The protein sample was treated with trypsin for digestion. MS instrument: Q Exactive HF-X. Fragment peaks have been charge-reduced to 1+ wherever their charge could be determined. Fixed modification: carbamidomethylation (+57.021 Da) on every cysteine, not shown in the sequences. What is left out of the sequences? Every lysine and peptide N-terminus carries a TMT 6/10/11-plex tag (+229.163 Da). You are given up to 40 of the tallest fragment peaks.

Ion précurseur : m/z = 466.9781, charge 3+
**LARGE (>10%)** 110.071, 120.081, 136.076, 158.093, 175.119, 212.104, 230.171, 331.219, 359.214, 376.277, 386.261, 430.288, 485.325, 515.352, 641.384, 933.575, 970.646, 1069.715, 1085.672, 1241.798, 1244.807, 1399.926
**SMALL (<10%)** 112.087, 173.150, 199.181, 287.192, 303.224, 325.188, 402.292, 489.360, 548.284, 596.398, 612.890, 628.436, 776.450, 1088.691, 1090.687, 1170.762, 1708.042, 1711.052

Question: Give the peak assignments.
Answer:
175.119 → y1
485.325 → y6^2+
331.219 → b1
430.288 → b2
641.384 → b4
158.093 → y1-NH3
515.352 → y2-NH3
628.436 → y3-NH3
303.224 → a1
402.292 → a2
325.188 → internal-PNI
112.087 → imm(R-NH3)
230.171 → cleaved tag

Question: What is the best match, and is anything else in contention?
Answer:
1) TVPNIIKR (99%)

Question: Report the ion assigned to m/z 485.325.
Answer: m/z 485.325 represents y6^2+, namely the last 6 residues (PNIIKR), charge 2+.